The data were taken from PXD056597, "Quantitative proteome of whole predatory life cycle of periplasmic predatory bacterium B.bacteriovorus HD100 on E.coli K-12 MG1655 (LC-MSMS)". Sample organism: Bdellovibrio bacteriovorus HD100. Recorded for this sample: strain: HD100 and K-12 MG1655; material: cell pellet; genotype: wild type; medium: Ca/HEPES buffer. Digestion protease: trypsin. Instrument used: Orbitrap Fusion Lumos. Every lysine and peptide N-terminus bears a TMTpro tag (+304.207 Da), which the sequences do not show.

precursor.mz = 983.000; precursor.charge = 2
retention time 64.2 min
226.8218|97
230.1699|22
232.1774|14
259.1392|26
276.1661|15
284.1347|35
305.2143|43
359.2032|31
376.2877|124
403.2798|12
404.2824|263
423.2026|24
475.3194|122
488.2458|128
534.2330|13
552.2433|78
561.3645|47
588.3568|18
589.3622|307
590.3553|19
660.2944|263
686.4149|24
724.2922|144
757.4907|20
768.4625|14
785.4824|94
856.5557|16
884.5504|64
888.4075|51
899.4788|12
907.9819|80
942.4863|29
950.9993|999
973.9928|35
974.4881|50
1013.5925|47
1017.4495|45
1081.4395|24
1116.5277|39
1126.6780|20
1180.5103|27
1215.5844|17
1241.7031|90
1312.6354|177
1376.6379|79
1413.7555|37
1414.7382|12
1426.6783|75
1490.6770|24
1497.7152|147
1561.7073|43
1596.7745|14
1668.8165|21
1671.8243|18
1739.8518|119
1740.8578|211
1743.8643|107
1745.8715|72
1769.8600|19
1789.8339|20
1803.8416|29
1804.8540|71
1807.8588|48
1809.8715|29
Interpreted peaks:
y2-NH3 259.1392
y2 276.1661
cleaved tag 305.2143
y3-CH4SO 359.2032
a1 376.2877
b1 404.2824
y3 423.2026
b2 475.3194
y4-CH4SO 488.2458
y4-H2O 534.2330
y4 552.2433
a3 561.3645
b3 589.3622
y6-CH4SO 660.2944
b4 686.4149
y6 724.2922
a5 757.4907
b5-NH3 768.4625
b5 785.4824
a6 856.5557
b6 884.5504
y8-CH4SO 888.4075
parent-CH4SO^2 950.9993
parent-H2O^2 973.9928
parent-NH3^2 974.4881
b7 1013.5925
y9-CH4SO 1017.4495
y9 1081.4395
b8 1126.6780
y10 1180.5103
y11-CH4SO 1215.5844
b9 1241.7031
y12-CH4SO 1312.6354
y12 1376.6379
b11 1413.7555
y13-CH4SO 1426.6783
y13 1490.6770
y14-CH4SO 1497.7152
y14 1561.7073
b13-H2O 1671.8243
Peptide: VANPVVELDGDEM(ox)TR [0.99]
Modifications: oxidation on M13
Share of listed intensity explained: 77%
Source protein: Isocitrate dehydrogenase [NADP] (icdA, Q6MH39)
Position in protein: 6-20
Species: Bdellovibrio bacteriovorus
Observed mass: 1963.985 Da